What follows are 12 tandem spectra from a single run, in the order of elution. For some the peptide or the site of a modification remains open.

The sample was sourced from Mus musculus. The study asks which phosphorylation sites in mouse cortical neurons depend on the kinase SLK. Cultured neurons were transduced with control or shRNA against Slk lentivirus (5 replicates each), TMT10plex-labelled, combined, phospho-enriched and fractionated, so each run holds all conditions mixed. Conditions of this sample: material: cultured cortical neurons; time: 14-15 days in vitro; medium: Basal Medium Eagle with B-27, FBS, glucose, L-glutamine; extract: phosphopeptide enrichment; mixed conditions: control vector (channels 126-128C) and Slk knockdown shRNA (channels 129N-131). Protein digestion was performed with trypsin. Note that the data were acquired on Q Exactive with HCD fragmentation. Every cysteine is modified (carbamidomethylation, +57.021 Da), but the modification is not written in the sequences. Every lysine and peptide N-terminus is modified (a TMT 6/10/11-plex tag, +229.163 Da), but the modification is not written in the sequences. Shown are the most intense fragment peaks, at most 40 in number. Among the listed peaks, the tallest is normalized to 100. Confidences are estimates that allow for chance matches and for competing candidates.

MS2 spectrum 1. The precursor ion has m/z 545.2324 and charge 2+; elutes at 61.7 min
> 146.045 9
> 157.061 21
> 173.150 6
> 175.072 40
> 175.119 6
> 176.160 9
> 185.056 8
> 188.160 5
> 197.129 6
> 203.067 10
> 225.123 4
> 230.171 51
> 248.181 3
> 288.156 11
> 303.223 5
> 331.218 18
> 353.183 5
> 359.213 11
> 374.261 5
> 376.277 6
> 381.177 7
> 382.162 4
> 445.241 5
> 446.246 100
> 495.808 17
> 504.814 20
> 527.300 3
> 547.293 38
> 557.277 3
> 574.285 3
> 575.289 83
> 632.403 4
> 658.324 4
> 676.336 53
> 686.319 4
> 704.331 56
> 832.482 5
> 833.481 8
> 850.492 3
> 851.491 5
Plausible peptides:
1) TDEEIS(ph)S	90%
2) TDEEISS(ph)	5%
The doubt is over which residue is modified.
Peak identities for the first candidate:
> 146.045 9 (unknown)
> 157.061 21 (unknown)
> 173.150 6 (unknown)
> 175.072 40 (y2-H3PO4)
> 175.119 6 (unknown)
> 176.160 9 (unknown)
> 185.056 8 (unknown)
> 188.160 5 (unknown)
> 197.129 6 (unknown)
> 203.067 10 (unknown)
> 225.123 4 (unknown)
> 230.171 51 (intact tag)
> 248.181 3 (unknown)
> 288.156 11 (y3-H3PO4)
> 303.223 5 (a1)
> 331.218 18 (b1)
> 353.183 5 (unknown)
> 359.213 11 (unknown)
> 374.261 5 (unknown)
> 376.277 6 (unknown)
> 381.177 7 (unknown)
> 382.162 4 (unknown)
> 445.241 5 (unknown)
> 446.246 100 (b2)
> 495.808 17 (unknown)
> 504.814 20 (unknown)
> 527.300 3 (unknown)
> 547.293 38 (a3)
> 557.277 3 (b3-H2O)
> 574.285 3 (unknown)
> 575.289 83 (b3)
> 632.403 4 (unknown)
> 658.324 4 (unknown)
> 676.336 53 (a4)
> 686.319 4 (b4-H2O)
> 704.331 56 (b4)
> 832.482 5 (unknown)
> 833.481 8 (unknown)
> 850.492 3 (unknown)
> 851.491 5 (unknown)

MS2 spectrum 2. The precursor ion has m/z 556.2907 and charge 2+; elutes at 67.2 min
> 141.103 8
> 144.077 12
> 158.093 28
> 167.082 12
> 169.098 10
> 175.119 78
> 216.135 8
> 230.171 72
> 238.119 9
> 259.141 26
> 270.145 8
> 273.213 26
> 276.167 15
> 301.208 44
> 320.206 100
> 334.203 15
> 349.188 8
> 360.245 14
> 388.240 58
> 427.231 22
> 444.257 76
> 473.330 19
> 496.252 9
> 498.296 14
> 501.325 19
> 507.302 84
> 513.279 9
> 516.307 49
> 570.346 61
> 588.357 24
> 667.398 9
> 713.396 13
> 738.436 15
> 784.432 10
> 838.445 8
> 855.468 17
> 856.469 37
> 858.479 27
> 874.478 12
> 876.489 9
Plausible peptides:
1) ASLS(ph)PATR	99%
Peak identities:
> 141.103 8 (int PA-CO)
> 144.077 12 (unknown)
> 158.093 28 (y1-NH3)
> 167.082 12 (unknown)
> 169.098 10 (int PA)
> 175.119 78 (y1)
> 216.135 8 (unknown)
> 230.171 72 (intact tag)
> 238.119 9 (unknown)
> 259.141 26 (y2-NH3)
> 270.145 8 (int PAT)
> 273.213 26 (a1)
> 276.167 15 (y2)
> 301.208 44 (b1)
> 320.206 100 (unknown)
> 334.203 15 (unknown)
> 349.188 8 (unknown)
> 360.245 14 (a2)
> 388.240 58 (b2)
> 427.231 22 (y4-NH3)
> 444.257 76 (y4)
> 473.330 19 (a3)
> 496.252 9 (unknown)
> 498.296 14 (unknown)
> 501.325 19 (b3)
> 507.302 84 (precursor-H3PO4²⁺)
> 513.279 9 (y5-H3PO4)
> 516.307 49 (unknown)
> 570.346 61 (b4-H3PO4)
> 588.357 24 (unknown)
> 667.398 9 (b5-H3PO4)
> 713.396 13 (y7-H3PO4)
> 738.436 15 (b6-H3PO4)
> 784.432 10 (unknown)
> 838.445 8 (unknown)
> 855.468 17 (unknown)
> 856.469 37 (unknown)
> 858.479 27 (unknown)
> 874.478 12 (unknown)
> 876.489 9 (unknown)

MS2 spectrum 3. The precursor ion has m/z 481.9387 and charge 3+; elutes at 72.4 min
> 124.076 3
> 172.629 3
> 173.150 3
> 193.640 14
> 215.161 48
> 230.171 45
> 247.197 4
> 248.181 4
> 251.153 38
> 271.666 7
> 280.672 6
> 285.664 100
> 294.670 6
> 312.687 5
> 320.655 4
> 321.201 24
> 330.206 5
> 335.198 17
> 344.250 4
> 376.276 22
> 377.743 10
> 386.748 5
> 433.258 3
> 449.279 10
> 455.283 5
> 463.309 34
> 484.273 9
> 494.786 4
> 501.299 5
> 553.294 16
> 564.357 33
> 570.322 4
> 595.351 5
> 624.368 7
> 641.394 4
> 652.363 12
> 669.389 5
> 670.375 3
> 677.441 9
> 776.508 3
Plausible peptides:
1) RDS(ph)VLTSK	95%
Peak identities:
> 124.076 3 (unknown)
> 172.629 3 (unknown)
> 173.150 3 (unknown)
> 193.640 14 (b1²⁺)
> 215.161 48 (unknown)
> 230.171 45 (intact tag)
> 247.197 4 (unknown)
> 248.181 4 (unknown)
> 251.153 38 (b2²⁺)
> 271.666 7 (unknown)
> 280.672 6 (unknown)
> 285.664 100 (b3-H3PO4²⁺)
> 294.670 6 (unknown)
> 312.687 5 (unknown)
> 320.655 4 (unknown)
> 321.201 24 (unknown)
> 330.206 5 (unknown)
> 335.198 17 (b4-H3PO4²⁺)
> 344.250 4 (unknown)
> 376.276 22 (y1)
> 377.743 10 (unknown)
> 386.748 5 (unknown)
> 433.258 3 (unknown)
> 449.279 10 (precursor-H3PO4³⁺)
> 455.283 5 (unknown)
> 463.309 34 (y2)
> 484.273 9 (b2-NH3)
> 494.786 4 (unknown)
> 501.299 5 (b2)
> 553.294 16 (unknown)
> 564.357 33 (y3)
> 570.322 4 (b3-H3PO4)
> 595.351 5 (unknown)
> 624.368 7 (unknown)
> 641.394 4 (unknown)
> 652.363 12 (unknown)
> 669.389 5 (b4-H3PO4)
> 670.375 3 (unknown)
> 677.441 9 (y4)
> 776.508 3 (y5)

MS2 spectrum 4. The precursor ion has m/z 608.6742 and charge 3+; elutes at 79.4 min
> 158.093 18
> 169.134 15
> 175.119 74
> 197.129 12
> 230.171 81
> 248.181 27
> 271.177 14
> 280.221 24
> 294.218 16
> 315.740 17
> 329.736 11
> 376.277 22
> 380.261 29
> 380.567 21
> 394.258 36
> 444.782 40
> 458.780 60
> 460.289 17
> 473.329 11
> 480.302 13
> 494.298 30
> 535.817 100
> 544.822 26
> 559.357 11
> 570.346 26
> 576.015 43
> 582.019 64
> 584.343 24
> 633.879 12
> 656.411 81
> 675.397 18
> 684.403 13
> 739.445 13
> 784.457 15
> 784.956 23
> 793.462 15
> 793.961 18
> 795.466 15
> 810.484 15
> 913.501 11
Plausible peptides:
1) KAEEAT(ph)PVTALR	99%
Peak identities:
> 158.093 18 (y1-NH3)
> 169.134 15 (int PV-CO)
> 175.119 74 (y1)
> 197.129 12 (int PV)
> 230.171 81 (intact tag)
> 248.181 27 (unknown)
> 271.177 14 (y2-NH3)
> 280.221 24 (unknown)
> 294.218 16 (b1²⁺)
> 315.740 17 (unknown)
> 329.736 11 (b2²⁺)
> 376.277 22 (unknown)
> 380.261 29 (unknown)
> 380.567 21 (unknown)
> 394.258 36 (b3²⁺)
> 444.782 40 (unknown)
> 458.780 60 (b4²⁺)
> 460.289 17 (y4)
> 473.329 11 (unknown)
> 480.302 13 (unknown)
> 494.298 30 (b5²⁺)
> 535.817 100 (b6-H3PO4²⁺)
> 544.822 26 (unknown)
> 559.357 11 (y5)
> 570.346 26 (unknown)
> 576.015 43 (precursor-H3PO4³⁺)
> 582.019 64 (unknown)
> 584.343 24 (b7-H3PO4²⁺)
> 633.879 12 (b8-H3PO4²⁺)
> 656.411 81 (y6)
> 675.397 18 (unknown)
> 684.403 13 (b9-H3PO4²⁺)
> 739.445 13 (y7-H3PO4)
> 784.457 15 (unknown)
> 784.956 23 (unknown)
> 793.462 15 (unknown)
> 793.961 18 (unknown)
> 795.466 15 (unknown)
> 810.484 15 (y8-H3PO4)
> 913.501 11 (unknown)

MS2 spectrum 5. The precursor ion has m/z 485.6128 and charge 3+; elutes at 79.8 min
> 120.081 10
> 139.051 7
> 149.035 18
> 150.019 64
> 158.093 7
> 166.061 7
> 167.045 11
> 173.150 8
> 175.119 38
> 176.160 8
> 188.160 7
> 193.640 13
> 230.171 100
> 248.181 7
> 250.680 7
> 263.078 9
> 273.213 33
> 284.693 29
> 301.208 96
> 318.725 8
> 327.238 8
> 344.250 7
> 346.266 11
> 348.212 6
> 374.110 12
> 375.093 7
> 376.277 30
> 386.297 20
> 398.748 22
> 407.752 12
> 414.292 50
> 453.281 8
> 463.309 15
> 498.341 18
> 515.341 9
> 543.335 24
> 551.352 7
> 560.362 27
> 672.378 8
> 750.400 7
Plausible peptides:
1) RRT(ph)SFPLIR	50%
2) RRTS(ph)FPLIR	40%
The doubt is over which residue is modified.
Peak identities for the first candidate:
> 120.081 10 (immonium F)
> 139.051 7 (unknown)
> 149.035 18 (unknown)
> 150.019 64 (unknown)
> 158.093 7 (y1-NH3)
> 166.061 7 (unknown)
> 167.045 11 (unknown)
> 173.150 8 (unknown)
> 175.119 38 (y1)
> 176.160 8 (unknown)
> 188.160 7 (unknown)
> 193.640 13 (b1²⁺)
> 230.171 100 (intact tag)
> 248.181 7 (unknown)
> 250.680 7 (unknown)
> 263.078 9 (unknown)
> 273.213 33 (unknown)
> 284.693 29 (unknown)
> 301.208 96 (unknown)
> 318.725 8 (unknown)
> 327.238 8 (unknown)
> 344.250 7 (unknown)
> 346.266 11 (unknown)
> 348.212 6 (unknown)
> 374.110 12 (unknown)
> 375.093 7 (unknown)
> 376.277 30 (unknown)
> 386.297 20 (unknown)
> 398.748 22 (unknown)
> 407.752 12 (unknown)
> 414.292 50 (unknown)
> 453.281 8 (unknown)
> 463.309 15 (unknown)
> 498.341 18 (y4)
> 515.341 9 (unknown)
> 543.335 24 (unknown)
> 551.352 7 (unknown)
> 560.362 27 (unknown)
> 672.378 8 (unknown)
> 750.400 7 (unknown)

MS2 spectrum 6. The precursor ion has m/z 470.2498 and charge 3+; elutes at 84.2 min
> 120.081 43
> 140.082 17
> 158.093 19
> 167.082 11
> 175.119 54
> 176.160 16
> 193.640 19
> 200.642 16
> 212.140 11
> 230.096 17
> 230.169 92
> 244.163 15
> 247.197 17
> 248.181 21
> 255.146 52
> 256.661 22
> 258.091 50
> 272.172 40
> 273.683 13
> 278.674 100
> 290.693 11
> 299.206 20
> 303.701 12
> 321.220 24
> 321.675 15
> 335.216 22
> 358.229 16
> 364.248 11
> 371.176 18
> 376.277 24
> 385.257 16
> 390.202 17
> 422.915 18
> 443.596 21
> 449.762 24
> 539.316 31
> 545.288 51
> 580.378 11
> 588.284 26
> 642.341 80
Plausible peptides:
1) RTS(ph)LPCIPR	90%
2) RT(ph)SLPCIPR	10%
The doubt is over which residue is modified.
Peak identities for the first candidate:
> 120.081 43 (unknown)
> 140.082 17 (unknown)
> 158.093 19 (y1-NH3)
> 167.082 11 (unknown)
> 175.119 54 (y1)
> 176.160 16 (unknown)
> 193.640 19 (b1²⁺)
> 200.642 16 (unknown)
> 212.140 11 (unknown)
> 230.096 17 (int PC-CO)
> 230.169 92 (intact tag)
> 244.163 15 (b2²⁺)
> 247.197 17 (unknown)
> 248.181 21 (unknown)
> 255.146 52 (y2-NH3)
> 256.661 22 (unknown)
> 258.091 50 (int PC)
> 272.172 40 (y2)
> 273.683 13 (unknown)
> 278.674 100 (b3-H3PO4²⁺)
> 290.693 11 (unknown)
> 299.206 20 (unknown)
> 303.701 12 (unknown)
> 321.220 24 (unknown)
> 321.675 15 (y5²⁺)
> 335.216 22 (b4-H3PO4²⁺)
> 358.229 16 (unknown)
> 364.248 11 (unknown)
> 371.176 18 (int LPC)
> 376.277 24 (unknown)
> 385.257 16 (y3)
> 390.202 17 (unknown)
> 422.915 18 (unknown)
> 443.596 21 (unknown)
> 449.762 24 (unknown)
> 539.316 31 (unknown)
> 545.288 51 (y4)
> 580.378 11 (unknown)
> 588.284 26 (unknown)
> 642.341 80 (y5)

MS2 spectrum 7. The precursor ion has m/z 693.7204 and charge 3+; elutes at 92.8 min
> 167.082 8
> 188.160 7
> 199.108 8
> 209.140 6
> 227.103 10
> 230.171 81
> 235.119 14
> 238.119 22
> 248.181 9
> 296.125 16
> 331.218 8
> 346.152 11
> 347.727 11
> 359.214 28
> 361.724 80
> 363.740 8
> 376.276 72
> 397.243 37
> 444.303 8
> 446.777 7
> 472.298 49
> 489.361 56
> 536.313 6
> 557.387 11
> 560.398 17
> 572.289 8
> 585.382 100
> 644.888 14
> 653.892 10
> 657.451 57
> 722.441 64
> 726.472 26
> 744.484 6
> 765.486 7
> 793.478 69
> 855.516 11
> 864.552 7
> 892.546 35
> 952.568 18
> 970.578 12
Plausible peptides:
1) ELLHAVHPES(ph)PALK	99%
Peak identities:
> 167.082 8 (unknown)
> 188.160 7 (unknown)
> 199.108 8 (int PE-CO)
> 209.140 6 (unknown)
> 227.103 10 (int PE)
> 230.171 81 (intact tag)
> 235.119 14 (int HP)
> 238.119 22 (unknown)
> 248.181 9 (unknown)
> 296.125 16 (unknown)
> 331.218 8 (a1)
> 346.152 11 (unknown)
> 347.727 11 (unknown)
> 359.214 28 (b1)
> 361.724 80 (b4²⁺)
> 363.740 8 (y5-H3PO4²⁺)
> 376.276 72 (y1)
> 397.243 37 (b5²⁺)
> 444.303 8 (a2)
> 446.777 7 (b6²⁺)
> 472.298 49 (b2)
> 489.361 56 (y2)
> 536.313 6 (unknown)
> 557.387 11 (a3)
> 560.398 17 (y3)
> 572.289 8 (unknown)
> 585.382 100 (b3)
> 644.888 14 (unknown)
> 653.892 10 (unknown)
> 657.451 57 (y4)
> 722.441 64 (b4)
> 726.472 26 (y5-H3PO4)
> 744.484 6 (unknown)
> 765.486 7 (a5)
> 793.478 69 (b5)
> 855.516 11 (y6-H3PO4)
> 864.552 7 (a6)
> 892.546 35 (b6)
> 952.568 18 (y7-H3PO4)
> 970.578 12 (unknown)

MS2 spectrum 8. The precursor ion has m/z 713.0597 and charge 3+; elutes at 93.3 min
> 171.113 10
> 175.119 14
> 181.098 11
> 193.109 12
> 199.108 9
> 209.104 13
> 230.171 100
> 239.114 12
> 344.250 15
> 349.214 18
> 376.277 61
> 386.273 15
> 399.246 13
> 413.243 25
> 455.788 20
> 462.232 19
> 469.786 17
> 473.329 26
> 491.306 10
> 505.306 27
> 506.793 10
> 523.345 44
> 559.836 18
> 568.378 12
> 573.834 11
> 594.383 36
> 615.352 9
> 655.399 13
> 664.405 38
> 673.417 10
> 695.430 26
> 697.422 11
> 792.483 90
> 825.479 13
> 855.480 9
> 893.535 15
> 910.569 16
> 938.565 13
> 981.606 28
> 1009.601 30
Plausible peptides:
1) RLS(ph)EQLAHTPTAFK	99%
Peak identities:
> 171.113 10 (int TP-CO)
> 175.119 14 (unknown)
> 181.098 11 (int TP-H2O)
> 193.109 12 (unknown)
> 199.108 9 (int TP)
> 209.104 13 (int AH)
> 230.171 100 (intact tag)
> 239.114 12 (int HT)
> 344.250 15 (unknown)
> 349.214 18 (b4-H3PO4²⁺)
> 376.277 61 (y1)
> 386.273 15 (b1)
> 399.246 13 (unknown)
> 413.243 25 (b5-H3PO4²⁺)
> 455.788 20 (unknown)
> 462.232 19 (b5²⁺)
> 469.786 17 (b6-H3PO4²⁺)
> 473.329 26 (unknown)
> 491.306 10 (unknown)
> 505.306 27 (b7-H3PO4²⁺)
> 506.793 10 (y7-H2O²⁺)
> 523.345 44 (y2)
> 559.836 18 (unknown)
> 568.378 12 (b3-H3PO4)
> 573.834 11 (b8-H3PO4²⁺)
> 594.383 36 (y3)
> 615.352 9 (unknown)
> 655.399 13 (unknown)
> 664.405 38 (unknown)
> 673.417 10 (unknown)
> 695.430 26 (y4)
> 697.422 11 (b4-H3PO4)
> 792.483 90 (y5)
> 825.479 13 (b5-H3PO4)
> 855.480 9 (unknown)
> 893.535 15 (y6)
> 910.569 16 (unknown)
> 938.565 13 (b6-H3PO4)
> 981.606 28 (unknown)
> 1009.601 30 (b7-H3PO4)

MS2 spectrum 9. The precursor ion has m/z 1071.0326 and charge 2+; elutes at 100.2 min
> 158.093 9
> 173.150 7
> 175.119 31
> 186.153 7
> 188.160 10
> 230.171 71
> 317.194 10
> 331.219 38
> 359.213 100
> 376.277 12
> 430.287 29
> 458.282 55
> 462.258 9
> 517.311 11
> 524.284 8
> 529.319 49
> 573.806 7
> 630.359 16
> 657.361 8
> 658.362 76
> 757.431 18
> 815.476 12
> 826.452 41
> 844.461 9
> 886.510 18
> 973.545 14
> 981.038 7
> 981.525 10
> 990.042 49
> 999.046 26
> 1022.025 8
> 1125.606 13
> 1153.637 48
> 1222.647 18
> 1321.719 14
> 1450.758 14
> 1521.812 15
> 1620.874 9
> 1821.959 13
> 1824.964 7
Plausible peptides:
1) EVAEVS(ph)PM(ox)SAANISIAAR	95%
Peak identities:
> 158.093 9 (y1-NH3)
> 173.150 7 (unknown)
> 175.119 31 (y1)
> 186.153 7 (unknown)
> 188.160 10 (unknown)
> 230.171 71 (intact tag)
> 317.194 10 (y3)
> 331.219 38 (a1)
> 359.213 100 (b1)
> 376.277 12 (unknown)
> 430.287 29 (a2)
> 458.282 55 (b2)
> 462.258 9 (unknown)
> 517.311 11 (y5)
> 524.284 8 (unknown)
> 529.319 49 (b3)
> 573.806 7 (unknown)
> 630.359 16 (unknown)
> 657.361 8 (unknown)
> 658.362 76 (b4)
> 757.431 18 (b5)
> 815.476 12 (y8)
> 826.452 41 (b6-H3PO4)
> 844.461 9 (unknown)
> 886.510 18 (y9)
> 973.545 14 (y10)
> 981.038 7 (unknown)
> 981.525 10 (unknown)
> 990.042 49 (unknown)
> 999.046 26 (unknown)
> 1022.025 8 (unknown)
> 1125.606 13 (unknown)
> 1153.637 48 (y12-CH4SO)
> 1222.647 18 (unknown)
> 1321.719 14 (unknown)
> 1450.758 14 (unknown)
> 1521.812 15 (unknown)
> 1620.874 9 (unknown)
> 1821.959 13 (unknown)
> 1824.964 7 (unknown)

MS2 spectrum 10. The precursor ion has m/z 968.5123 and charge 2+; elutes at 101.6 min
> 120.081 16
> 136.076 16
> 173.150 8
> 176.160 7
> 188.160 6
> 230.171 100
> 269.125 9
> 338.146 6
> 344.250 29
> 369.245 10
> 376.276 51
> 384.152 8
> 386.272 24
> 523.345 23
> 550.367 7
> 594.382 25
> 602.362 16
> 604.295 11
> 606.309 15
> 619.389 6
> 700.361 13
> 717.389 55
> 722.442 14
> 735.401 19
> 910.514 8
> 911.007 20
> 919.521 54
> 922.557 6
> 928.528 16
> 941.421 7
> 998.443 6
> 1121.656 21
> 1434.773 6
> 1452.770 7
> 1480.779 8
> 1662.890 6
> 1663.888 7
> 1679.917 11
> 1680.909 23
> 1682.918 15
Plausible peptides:
1) RFS(ph)DGAASIQAFK	98%
Peak identities:
> 120.081 16 (immonium F)
> 136.076 16 (unknown)
> 173.150 8 (unknown)
> 176.160 7 (unknown)
> 188.160 6 (unknown)
> 230.171 100 (intact tag)
> 269.125 9 (unknown)
> 338.146 6 (unknown)
> 344.250 29 (unknown)
> 369.245 10 (unknown)
> 376.276 51 (y1)
> 384.152 8 (unknown)
> 386.272 24 (b1)
> 523.345 23 (y2)
> 550.367 7 (unknown)
> 594.382 25 (y3)
> 602.362 16 (b3-H3PO4)
> 604.295 11 (unknown)
> 606.309 15 (unknown)
> 619.389 6 (unknown)
> 700.361 13 (unknown)
> 717.389 55 (b4-H3PO4)
> 722.442 14 (y4)
> 735.401 19 (unknown)
> 910.514 8 (unknown)
> 911.007 20 (unknown)
> 919.521 54 (precursor-H3PO4²⁺)
> 922.557 6 (y6)
> 928.528 16 (unknown)
> 941.421 7 (unknown)
> 998.443 6 (unknown)
> 1121.656 21 (y9)
> 1434.773 6 (unknown)
> 1452.770 7 (y12-H3PO4)
> 1480.779 8 (unknown)
> 1662.890 6 (unknown)
> 1663.888 7 (unknown)
> 1679.917 11 (unknown)
> 1680.909 23 (unknown)
> 1682.918 15 (unknown)

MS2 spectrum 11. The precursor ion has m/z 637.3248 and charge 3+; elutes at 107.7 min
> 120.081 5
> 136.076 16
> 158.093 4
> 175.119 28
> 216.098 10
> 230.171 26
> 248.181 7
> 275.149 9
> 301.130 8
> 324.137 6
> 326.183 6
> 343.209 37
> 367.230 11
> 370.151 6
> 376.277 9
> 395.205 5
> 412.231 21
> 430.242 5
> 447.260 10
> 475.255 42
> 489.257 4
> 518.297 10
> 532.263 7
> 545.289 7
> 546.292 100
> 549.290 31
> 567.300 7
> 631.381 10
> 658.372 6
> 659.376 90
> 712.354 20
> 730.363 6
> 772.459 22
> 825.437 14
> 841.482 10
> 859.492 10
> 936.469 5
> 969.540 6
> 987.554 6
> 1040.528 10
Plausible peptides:
1) NMALLSQLYHS(ph)PAR	99%
Peak identities:
> 120.081 5 (unknown)
> 136.076 16 (immonium Y)
> 158.093 4 (y1-NH3)
> 175.119 28 (y1)
> 216.098 10 (int SQ)
> 230.171 26 (intact tag)
> 248.181 7 (unknown)
> 275.149 9 (y5-H3PO4²⁺)
> 301.130 8 (int YH)
> 324.137 6 (y5²⁺)
> 326.183 6 (y3-NH3)
> 343.209 37 (y3)
> 367.230 11 (unknown)
> 370.151 6 (unknown)
> 376.277 9 (unknown)
> 395.205 5 (unknown)
> 412.231 21 (y4-H3PO4)
> 430.242 5 (unknown)
> 447.260 10 (a2)
> 475.255 42 (b2)
> 489.257 4 (unknown)
> 518.297 10 (a3)
> 532.263 7 (unknown)
> 545.289 7 (unknown)
> 546.292 100 (b3)
> 549.290 31 (y5-H3PO4)
> 567.300 7 (unknown)
> 631.381 10 (a4)
> 658.372 6 (unknown)
> 659.376 90 (b4)
> 712.354 20 (y6-H3PO4)
> 730.363 6 (unknown)
> 772.459 22 (b5)
> 825.437 14 (y7-H3PO4)
> 841.482 10 (b6-H2O)
> 859.492 10 (b6)
> 936.469 5 (unknown)
> 969.540 6 (b7-H2O)
> 987.554 6 (b7)
> 1040.528 10 (y9-H3PO4)

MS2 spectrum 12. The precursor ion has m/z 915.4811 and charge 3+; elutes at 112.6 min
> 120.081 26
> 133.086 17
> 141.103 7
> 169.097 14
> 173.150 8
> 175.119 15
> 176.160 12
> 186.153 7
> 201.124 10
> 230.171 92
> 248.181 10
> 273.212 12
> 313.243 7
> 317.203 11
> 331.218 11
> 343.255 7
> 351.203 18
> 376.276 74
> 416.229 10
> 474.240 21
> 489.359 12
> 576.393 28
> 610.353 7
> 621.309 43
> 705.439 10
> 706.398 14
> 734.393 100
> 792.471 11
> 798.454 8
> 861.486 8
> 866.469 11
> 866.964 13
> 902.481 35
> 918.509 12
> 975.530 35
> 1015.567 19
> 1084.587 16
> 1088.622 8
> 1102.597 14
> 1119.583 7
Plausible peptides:
1) DEFLPALSLQSGALGGS(ph)SESLK	90%
2) DEFLPALSLQSGALGGSS(ph)ESLK	10%
The doubt is over which residue is modified.
Peak identities for the first candidate:
> 120.081 26 (immonium F)
> 133.086 17 (unknown)
> 141.103 7 (int PA-CO)
> 169.097 14 (int PA)
> 173.150 8 (unknown)
> 175.119 15 (unknown)
> 176.160 12 (unknown)
> 186.153 7 (unknown)
> 201.124 10 (int LS)
> 230.171 92 (intact tag)
> 248.181 10 (unknown)
> 273.212 12 (unknown)
> 313.243 7 (unknown)
> 317.203 11 (a1)
> 331.218 11 (unknown)
> 343.255 7 (unknown)
> 351.203 18 (unknown)
> 376.276 74 (y1)
> 416.229 10 (unknown)
> 474.240 21 (b2)
> 489.359 12 (y2)
> 576.393 28 (y3)
> 610.353 7 (int PALSLQ)
> 621.309 43 (b3)
> 705.439 10 (y4)
> 706.398 14 (a4)
> 734.393 100 (b4)
> 792.471 11 (y5)
> 798.454 8 (unknown)
> 861.486 8 (y6-H3PO4)
> 866.469 11 (unknown)
> 866.964 13 (unknown)
> 902.481 35 (b6)
> 918.509 12 (y7-H3PO4)
> 975.530 35 (y8-H3PO4)
> 1015.567 19 (b7)
> 1084.587 16 (b8-H2O)
> 1088.622 8 (y9-H3PO4)
> 1102.597 14 (b8)
> 1119.583 7 (unknown)